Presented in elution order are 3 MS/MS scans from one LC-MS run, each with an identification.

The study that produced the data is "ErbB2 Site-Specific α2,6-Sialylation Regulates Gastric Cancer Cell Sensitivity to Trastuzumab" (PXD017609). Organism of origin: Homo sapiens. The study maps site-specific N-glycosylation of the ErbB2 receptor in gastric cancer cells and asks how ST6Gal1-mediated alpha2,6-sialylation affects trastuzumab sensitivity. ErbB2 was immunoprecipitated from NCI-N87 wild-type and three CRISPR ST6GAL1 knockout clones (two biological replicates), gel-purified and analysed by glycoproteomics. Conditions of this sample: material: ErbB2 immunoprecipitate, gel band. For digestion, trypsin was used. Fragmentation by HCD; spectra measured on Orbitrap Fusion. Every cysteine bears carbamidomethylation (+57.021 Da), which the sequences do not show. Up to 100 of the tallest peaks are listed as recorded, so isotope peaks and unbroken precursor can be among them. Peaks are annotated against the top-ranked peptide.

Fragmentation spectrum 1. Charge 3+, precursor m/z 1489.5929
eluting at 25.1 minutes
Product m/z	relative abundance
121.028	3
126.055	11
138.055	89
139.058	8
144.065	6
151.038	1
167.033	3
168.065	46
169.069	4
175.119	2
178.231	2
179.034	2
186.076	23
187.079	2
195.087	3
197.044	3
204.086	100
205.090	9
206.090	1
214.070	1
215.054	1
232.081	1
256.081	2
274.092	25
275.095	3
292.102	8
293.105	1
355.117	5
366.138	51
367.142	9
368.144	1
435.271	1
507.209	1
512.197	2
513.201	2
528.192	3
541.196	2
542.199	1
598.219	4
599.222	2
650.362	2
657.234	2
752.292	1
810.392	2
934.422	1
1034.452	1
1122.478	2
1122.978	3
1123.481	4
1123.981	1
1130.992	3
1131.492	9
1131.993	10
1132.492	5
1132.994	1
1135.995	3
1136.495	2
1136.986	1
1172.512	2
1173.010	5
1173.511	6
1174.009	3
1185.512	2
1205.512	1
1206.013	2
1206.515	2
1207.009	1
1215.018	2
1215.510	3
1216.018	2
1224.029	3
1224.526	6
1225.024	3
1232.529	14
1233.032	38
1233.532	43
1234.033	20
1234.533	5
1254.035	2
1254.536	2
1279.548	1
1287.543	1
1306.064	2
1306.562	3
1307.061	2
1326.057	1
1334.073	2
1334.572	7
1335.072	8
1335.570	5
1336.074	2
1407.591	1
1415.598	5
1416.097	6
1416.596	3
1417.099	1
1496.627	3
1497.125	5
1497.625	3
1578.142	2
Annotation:
204.086  HexNAc oxonium
138.055  HexNAc fragment oxonium
366.138  HexHexNAc oxonium
168.065  HexNAc-2H2O oxonium
1233.532  Y1^2+2i
1233.032  Y1^2+i
274.092  NeuAc-H2O oxonium
186.076  HexNAc-H2O oxonium
1234.033  Y1^2+3i
1232.529  Y1^2
205.090  HexNAc oxonium+i
367.142  HexHexNAc oxonium+i
292.102  NeuAc oxonium
139.058  HexNAc fragment oxonium+i
144.065  HexNAc fragment oxonium
355.117  b3
598.219  b5
169.069  HexNAc-2H2O oxonium+i
1130.992  Y0^2
275.095  NeuAc-H2O oxonium+i
195.087  b2
528.192  Hex2HexNAc oxonium
187.079  HexNAc-H2O oxonium+i
1334.073  Y2^2
657.234  HexHexNAcNeuAc oxonium
512.197  HexHexNAcFuc oxonium
541.196  b4
599.222  b5+i
513.201  a4
650.362  y5
810.392  y6
175.119  y1
368.144  HexHexNAc oxonium+2i
752.292  b7
435.271  y3
293.105  NeuAc oxonium+i
542.199  b4+i
Shortlist:
  GHCWGPGPTQCVNCSQFLR plus an N-glycan near 2206 Da; its composition is open, 0.90

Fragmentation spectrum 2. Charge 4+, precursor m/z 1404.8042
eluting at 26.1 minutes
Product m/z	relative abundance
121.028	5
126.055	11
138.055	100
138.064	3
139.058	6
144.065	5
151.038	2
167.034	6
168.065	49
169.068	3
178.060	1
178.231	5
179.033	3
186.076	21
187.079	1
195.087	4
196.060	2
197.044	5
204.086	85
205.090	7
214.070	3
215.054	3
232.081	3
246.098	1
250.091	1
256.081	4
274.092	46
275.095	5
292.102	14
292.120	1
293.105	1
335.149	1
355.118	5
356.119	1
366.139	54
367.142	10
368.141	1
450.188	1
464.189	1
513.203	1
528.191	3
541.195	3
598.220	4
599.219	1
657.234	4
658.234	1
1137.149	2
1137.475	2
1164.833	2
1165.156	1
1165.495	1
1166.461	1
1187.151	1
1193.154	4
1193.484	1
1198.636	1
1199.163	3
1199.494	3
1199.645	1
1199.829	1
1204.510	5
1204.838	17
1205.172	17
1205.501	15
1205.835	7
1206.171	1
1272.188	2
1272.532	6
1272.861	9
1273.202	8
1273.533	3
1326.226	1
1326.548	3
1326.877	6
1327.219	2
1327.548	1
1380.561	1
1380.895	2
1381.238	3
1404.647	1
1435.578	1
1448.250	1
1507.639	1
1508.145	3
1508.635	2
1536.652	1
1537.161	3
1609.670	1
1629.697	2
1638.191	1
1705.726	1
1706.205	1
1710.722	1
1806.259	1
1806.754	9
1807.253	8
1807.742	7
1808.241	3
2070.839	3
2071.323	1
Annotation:
138.055  HexNAc fragment oxonium
204.086  HexNAc oxonium
366.139  HexHexNAc oxonium
168.065  HexNAc-2H2O oxonium
274.092  NeuAc-H2O oxonium
186.076  HexNAc-H2O oxonium
1205.172  Y1^3+2i
1204.838  Y1^3+i
1205.501  Y1^3+3i
292.102  NeuAc oxonium
367.142  HexHexNAc oxonium+i
1272.861  Y2^3+2i
1273.202  Y2^3+3i
205.090  HexNAc oxonium+i
139.058  HexNAc fragment oxonium+i
1272.532  Y2^3+i
355.118  b3
275.095  NeuAc-H2O oxonium+i
144.065  HexNAc fragment oxonium
1204.510  Y1^3
657.234  HexHexNAcNeuAc oxonium
195.087  b2
598.220  b5
169.068  HexNAc-2H2O oxonium+i
541.195  b4
528.191  Hex2HexNAc oxonium
1272.188  Y2^3
293.105  NeuAc oxonium+i
187.079  HexNAc-H2O oxonium+i
1326.226  Y3^3
1806.259  Y1^2
335.149  y2
599.219  b5+i
658.234  HexHexNAcNeuAc oxonium+i
1166.461  y9
356.119  b3+i
513.203  a4
Shortlist:
  GHCWGPGPTQCVNCSQFLRGQECVEECR plus an N-glycan near 2206 Da; its composition is open, taking the precursor as the M+2 isotope peak, 0.90

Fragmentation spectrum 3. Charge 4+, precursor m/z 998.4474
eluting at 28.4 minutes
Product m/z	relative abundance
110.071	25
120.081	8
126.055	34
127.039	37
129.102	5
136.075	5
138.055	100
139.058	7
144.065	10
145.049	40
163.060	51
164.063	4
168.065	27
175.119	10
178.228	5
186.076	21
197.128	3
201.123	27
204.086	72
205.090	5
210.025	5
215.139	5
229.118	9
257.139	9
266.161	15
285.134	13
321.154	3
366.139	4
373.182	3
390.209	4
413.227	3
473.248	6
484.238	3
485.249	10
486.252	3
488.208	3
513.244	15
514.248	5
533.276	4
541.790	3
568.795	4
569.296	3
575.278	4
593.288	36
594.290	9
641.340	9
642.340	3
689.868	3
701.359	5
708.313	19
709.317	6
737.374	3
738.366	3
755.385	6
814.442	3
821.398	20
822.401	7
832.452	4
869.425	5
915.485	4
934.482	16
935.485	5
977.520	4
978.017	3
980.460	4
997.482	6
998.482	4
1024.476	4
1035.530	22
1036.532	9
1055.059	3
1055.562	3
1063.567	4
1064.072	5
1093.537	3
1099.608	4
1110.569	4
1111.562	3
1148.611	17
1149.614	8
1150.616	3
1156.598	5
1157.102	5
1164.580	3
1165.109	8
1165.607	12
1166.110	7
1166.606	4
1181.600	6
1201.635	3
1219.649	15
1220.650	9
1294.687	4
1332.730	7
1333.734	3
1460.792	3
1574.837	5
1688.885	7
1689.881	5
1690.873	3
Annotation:
138.055  HexNAc fragment oxonium
204.086  HexNAc oxonium
201.123  a2
168.065  HexNAc-2H2O oxonium
110.071  Imm-H
186.076  HexNAc-H2O oxonium
266.161  internal HK
513.244  b4
285.134  internal FH
1165.607  Y1^2+i
144.065  HexNAc fragment oxonium
175.119  y1
485.249  a4
641.340  b5
229.118  b2
257.139  internal FH-28
1165.109  Y1^2
120.081  Imm-F
1166.110  Y1^2+2i
139.058  HexNAc fragment oxonium+i
755.385  b6
1181.600  b10
215.139  internal LT
869.425  b7
205.090  HexNAc oxonium+i
1064.072  Y0^2+i
514.248  b4+i
390.209  y3
1063.567  Y0^2
1110.569  b9
832.452  y7
1294.687  b11
1166.606  Y1^2+3i
366.139  HexHexNAc oxonium
980.460  b8-17
373.182  y3-17
413.227  internal FHK
737.374  b6-18
1093.537  b9-17
642.340  b5+i
814.442  y7-18
197.128  internal LT-18
1164.580  b10-17
486.252  a4+i
488.208  y4-17
Shortlist:
  DIFHKNNQLALTLIDTN[Glycan:HexNAc2Hex9]R, 0.90
Mass error: -0.4 ppm; Explained intensity: 50%